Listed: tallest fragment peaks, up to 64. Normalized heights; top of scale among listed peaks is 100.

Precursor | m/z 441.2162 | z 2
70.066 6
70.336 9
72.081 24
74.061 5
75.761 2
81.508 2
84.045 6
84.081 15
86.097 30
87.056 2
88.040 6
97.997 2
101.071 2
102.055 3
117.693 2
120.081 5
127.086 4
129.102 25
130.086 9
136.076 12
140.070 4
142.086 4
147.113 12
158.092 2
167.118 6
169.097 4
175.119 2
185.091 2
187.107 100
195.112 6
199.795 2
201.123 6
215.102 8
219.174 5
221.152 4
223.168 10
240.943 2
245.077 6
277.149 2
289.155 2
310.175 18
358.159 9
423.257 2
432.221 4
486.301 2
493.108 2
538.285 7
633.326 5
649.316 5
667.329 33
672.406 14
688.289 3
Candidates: {"DVEDLYK": "confident, 99%"}
Chemical formula: C39H60N8O15
Theoretical neutral mass: 880.4178 Da
Backbone bonds with an ion: 5 of 6
Organism: Flavobacterium johnsoniae
Measured neutral mass: 880.418 Da
Residues the ladder does not order: D1-V2
Annotation:
ion	m/z
y1	147.113
y2	310.175
y3	423.257
y4	538.285
y5	667.329
b2	215.102
y1-H2O	129.102
y1-NH3	130.086
y5-H2O	649.316
a1	88.040
a2	187.107
ED internal	245.077
EDL internal	358.159
immonium V	72.081
immonium E-H2O	84.045
immonium K-NH3	84.081
immonium L/I	86.097
immonium E	102.055
immonium Y	136.076

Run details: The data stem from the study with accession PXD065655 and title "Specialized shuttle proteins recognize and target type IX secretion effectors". Sample source (organism): Flavobacterium johnsoniae. Sample details: strain: CJ1827 (streptomycin-resistant derivative of ATCC 17061); material: cell lysate; medium: Casitone Yeast Extract (CYE); extract: anti-GFP co-immunoprecipitation after DSSO cross-linking. The proteins underwent trypsin digestion. The spectra were recorded on Q Exactive Plus. Fragment m/z values are singly charged equivalents where a charge could be assigned, and as recorded otherwise.